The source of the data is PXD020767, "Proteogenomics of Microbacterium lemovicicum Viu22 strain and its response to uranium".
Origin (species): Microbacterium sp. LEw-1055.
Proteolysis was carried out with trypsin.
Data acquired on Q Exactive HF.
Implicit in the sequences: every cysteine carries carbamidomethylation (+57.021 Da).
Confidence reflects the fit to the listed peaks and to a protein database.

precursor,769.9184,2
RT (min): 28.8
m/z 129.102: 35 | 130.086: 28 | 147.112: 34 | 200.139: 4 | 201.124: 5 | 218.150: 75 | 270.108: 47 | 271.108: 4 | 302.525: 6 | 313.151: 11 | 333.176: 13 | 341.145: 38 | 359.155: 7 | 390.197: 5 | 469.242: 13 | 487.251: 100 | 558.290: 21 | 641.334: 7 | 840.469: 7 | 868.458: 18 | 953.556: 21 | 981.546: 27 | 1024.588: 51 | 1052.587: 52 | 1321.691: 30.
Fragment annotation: 147.112 [y1], 218.150 [y2], 333.176 [y3], 390.197 [y4], 487.251 [y5], 558.290 [y6], 641.334 [b5], 868.458 [b7], 981.546 [b8], 1052.587 [b9], 1321.691 [b12], 129.102 [y1-18], 130.086 [y1-17], 200.139 [y2-18], 201.124 [y2-17], 469.242 [y5-18], 840.469 [a7], 953.556 [a8], 1024.588 [a9], 270.108 [internal-PGD], 341.145 [internal-APGD]
Interpretation: RLNQEQVLAPGDAK
Match confidence: 99%
Runners-up: none close
Modifications: none
Elemental formula: C65H111N21O22
Monoisotopic mass: 1537.8213 Da
Precursor error: +0.6 ppm
Matched intensity: 96%
Backbone bonds with an ion: 8 of 13
Order not shown by the fragments: R1-E5, Q6-V7